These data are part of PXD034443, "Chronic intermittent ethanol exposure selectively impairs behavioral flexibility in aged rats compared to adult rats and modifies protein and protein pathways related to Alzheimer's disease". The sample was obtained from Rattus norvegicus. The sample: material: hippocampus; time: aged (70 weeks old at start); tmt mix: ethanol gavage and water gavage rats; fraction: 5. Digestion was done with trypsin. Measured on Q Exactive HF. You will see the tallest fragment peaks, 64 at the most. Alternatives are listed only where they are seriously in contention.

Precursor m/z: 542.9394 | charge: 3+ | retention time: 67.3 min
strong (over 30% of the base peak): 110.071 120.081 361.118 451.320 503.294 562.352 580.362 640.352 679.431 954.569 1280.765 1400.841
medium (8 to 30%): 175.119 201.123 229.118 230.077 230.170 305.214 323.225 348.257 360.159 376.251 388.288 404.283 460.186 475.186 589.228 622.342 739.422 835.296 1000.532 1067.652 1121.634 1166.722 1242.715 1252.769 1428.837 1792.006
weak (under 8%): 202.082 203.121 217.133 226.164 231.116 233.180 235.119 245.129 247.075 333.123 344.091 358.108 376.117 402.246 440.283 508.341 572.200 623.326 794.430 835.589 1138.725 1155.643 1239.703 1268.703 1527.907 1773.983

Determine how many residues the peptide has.
11 residues.

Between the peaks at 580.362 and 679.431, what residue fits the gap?
The interval measures 99.069 and matches valine (V), residue mass 99.068.

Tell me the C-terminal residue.
It is lysine (K).

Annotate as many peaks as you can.
y2 580.362; y1 451.320; b3 361.118; y3 679.431; y2-H2O 562.352; b2 230.077; tag ion 305.214; b4 460.186; b5 589.228; int. DMVE 475.186; b7 835.296; int. MVE 360.159; int. EMD-H2O 358.108; int. EMD 376.117; y1(2+) 226.164; a2 202.082; a3 333.123; b3-NH3 344.091; b5-NH3 572.200

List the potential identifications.
NDMVEMDIVEK[TMTpro] (99%)